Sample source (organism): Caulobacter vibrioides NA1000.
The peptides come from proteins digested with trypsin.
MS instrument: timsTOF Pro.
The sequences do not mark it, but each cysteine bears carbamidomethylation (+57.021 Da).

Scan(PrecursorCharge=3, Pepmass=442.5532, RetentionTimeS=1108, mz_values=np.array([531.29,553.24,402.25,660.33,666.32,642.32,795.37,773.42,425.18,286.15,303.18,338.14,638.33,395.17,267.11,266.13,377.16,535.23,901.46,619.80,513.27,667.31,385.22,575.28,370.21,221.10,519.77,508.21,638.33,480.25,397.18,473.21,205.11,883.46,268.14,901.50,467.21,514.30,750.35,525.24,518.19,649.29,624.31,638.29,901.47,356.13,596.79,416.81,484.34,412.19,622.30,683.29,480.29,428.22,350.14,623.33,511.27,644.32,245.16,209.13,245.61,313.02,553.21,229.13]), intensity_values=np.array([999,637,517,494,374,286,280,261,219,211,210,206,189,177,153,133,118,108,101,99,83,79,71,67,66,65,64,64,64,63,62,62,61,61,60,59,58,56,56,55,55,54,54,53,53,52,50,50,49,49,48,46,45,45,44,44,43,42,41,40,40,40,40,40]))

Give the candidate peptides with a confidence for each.
SAEHQIEEVGAR (confidence 99%)

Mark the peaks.
531.29: y5; 553.24: b5; 402.25: y4; 660.33: y6; 666.32: b6; 642.32: y6-H2O; 795.37: b7; 773.42: y7; 425.18: b4; 286.15: y3-NH3; 303.18: y3; 338.14: int AEH; 638.33: a6; 395.17: int EHQ; 267.11: int EH; 266.13: int HQ; 377.16: int EHQ-H2O; 535.23: b5-H2O; 619.80: y11²⁺; 513.27: y5-H2O; 385.22: y4-NH3; 575.28: y10-H2O²⁺; 519.77: y9²⁺; 397.18: a4; 883.46: y8-H2O; 649.29: b6-NH3; 901.47: y8; 229.13: y2-NH3